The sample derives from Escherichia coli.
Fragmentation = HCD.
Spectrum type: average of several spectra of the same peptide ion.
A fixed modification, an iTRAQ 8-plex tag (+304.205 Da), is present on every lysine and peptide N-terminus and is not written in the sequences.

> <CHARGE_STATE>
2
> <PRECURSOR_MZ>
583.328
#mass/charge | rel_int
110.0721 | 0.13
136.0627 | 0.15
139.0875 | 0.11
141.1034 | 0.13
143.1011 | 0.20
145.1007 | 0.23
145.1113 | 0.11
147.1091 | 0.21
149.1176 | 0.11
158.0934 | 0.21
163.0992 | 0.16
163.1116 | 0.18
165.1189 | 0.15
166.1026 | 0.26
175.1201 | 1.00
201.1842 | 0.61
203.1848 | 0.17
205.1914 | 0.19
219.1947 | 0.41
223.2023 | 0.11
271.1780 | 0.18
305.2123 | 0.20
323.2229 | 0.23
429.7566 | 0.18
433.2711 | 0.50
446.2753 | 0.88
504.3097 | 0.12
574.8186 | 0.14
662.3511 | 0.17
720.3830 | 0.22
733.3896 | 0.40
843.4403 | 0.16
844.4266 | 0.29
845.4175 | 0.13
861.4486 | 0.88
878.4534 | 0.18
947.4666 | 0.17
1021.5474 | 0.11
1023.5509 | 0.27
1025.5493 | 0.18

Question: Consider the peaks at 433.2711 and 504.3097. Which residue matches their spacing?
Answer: Subtraction gives 71.0386, which matches the residue mass of alanine (A) (71.0371).

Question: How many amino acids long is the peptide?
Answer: 8 residues long.

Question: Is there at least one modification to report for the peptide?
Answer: No, there is none to report.

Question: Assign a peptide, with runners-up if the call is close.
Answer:
- QATDSALR | firm

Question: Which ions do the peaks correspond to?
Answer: 158.0934 is y1-NH3, 175.1201 is y1, 271.1780 is y2-NH3, 305.2123 is intact tag, 433.2711 is b1, 446.2753 is y4, 504.3097 is b2, 574.8186 is p-NH3(2+), 662.3511 is y6, 720.3830 is b4, 733.3896 is y7, 878.4534 is b6